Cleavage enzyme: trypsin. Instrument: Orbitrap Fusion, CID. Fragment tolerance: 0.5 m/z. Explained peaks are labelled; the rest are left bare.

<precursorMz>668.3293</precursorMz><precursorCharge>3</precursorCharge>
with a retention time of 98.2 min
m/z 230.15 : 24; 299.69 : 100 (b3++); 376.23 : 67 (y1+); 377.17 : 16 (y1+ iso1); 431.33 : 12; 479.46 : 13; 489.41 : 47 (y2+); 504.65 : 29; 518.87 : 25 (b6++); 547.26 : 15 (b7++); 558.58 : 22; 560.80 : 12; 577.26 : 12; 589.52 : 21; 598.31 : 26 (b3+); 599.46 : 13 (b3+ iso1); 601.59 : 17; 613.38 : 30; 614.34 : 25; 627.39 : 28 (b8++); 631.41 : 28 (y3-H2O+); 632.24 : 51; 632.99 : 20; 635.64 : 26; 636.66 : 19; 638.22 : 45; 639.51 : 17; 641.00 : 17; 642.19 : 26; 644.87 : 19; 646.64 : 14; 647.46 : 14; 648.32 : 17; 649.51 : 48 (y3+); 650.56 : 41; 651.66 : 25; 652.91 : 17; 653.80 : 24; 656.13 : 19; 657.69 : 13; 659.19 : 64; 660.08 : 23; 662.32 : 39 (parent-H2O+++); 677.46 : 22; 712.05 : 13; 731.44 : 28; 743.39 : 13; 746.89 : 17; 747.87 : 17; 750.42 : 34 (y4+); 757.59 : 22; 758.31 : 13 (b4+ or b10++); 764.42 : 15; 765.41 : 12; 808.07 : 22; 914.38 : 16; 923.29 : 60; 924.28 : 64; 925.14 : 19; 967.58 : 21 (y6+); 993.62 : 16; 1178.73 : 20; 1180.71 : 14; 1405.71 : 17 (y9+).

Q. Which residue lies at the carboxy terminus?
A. Lysine, K.

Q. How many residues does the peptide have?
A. Length: 12 residues.

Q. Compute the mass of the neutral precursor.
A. The calculation (m/z − 1.00728) × 3 returns 2001.966 Da.

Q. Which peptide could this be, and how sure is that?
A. (+229.16)-RPDC(+57.02)MFGC(+57.02)TC(+57.02)LK(+229.16)
Match probability: 99%
Alternative assignments: none in contention

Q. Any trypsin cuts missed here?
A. Count: 0.

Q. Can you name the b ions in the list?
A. b3, b6, b7 and b8.

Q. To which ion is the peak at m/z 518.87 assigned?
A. m/z 518.87 corresponds to b6++, i.e. the first 6 residues (RPDCMF), charge 2+.

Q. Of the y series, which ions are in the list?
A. y1, y2, y3, y4, y6 and y9.